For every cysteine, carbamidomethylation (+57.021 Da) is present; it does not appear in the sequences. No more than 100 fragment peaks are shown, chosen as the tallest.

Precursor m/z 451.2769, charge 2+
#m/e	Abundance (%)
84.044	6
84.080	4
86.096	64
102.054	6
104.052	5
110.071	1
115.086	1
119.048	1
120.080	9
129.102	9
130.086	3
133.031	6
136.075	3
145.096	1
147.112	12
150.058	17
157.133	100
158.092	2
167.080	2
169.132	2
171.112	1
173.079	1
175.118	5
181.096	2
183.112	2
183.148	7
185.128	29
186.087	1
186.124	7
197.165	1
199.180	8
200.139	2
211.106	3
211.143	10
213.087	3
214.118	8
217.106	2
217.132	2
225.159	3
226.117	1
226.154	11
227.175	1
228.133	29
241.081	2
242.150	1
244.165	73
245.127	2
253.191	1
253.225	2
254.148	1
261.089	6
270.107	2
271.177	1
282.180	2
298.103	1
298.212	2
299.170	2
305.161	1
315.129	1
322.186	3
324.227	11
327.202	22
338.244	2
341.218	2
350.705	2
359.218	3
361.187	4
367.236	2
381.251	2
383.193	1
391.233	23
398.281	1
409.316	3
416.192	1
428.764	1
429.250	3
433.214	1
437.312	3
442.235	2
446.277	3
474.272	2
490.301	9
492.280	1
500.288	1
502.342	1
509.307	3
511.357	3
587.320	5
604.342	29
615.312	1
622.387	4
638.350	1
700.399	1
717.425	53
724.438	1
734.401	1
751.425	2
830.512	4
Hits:
1. ALLNVFPK [99%]
Modified residues: none; Theoretical neutral mass: 900.5433 Da; Share of listed intensity explained: 75%; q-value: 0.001; Termini: one end was not made by the enzyme; Residues the ladder does not order: none
What each peak is: imm(K-NH3) at 84.080 | imm(L/I) at 86.096 | imm(F) at 120.080 | y1-H2O at 129.102 | y1-NH3 at 130.086 | y1 at 147.112 | a2 at 157.133 | b2 at 185.128 | internal-NV-CO at 186.124 | internal-LL-CO at 199.180 | internal-LN-CO at 200.139 | internal-NV at 214.118 | internal-FP-CO at 217.132 | y2-H2O at 226.154 | internal-LL at 227.175 | internal-LN at 228.133 | y2 at 244.165 | internal-FP at 245.127 | b3 at 298.212 | internal-LNV at 327.202 | internal-LLN at 341.218 | y6-NH3²⁺ at 350.705 | y6²⁺ at 359.218 | internal-NVF at 361.187 | y3 at 391.233 | internal-LNVF at 474.272 | y4 at 490.301 | y5-NH3 at 587.320 | y5 at 604.342 | y6-NH3 at 700.399 | y6 at 717.425 | y7 at 830.512

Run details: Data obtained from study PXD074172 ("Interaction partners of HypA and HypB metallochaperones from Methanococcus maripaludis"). The sample derives from Methanococcus maripaludis. The sample: material: Strep-Tactin affinity-purified protein complexes. Proteins were subjected to digestion with trypsin. Instrument of acquisition: Orbitrap Fusion Lumos.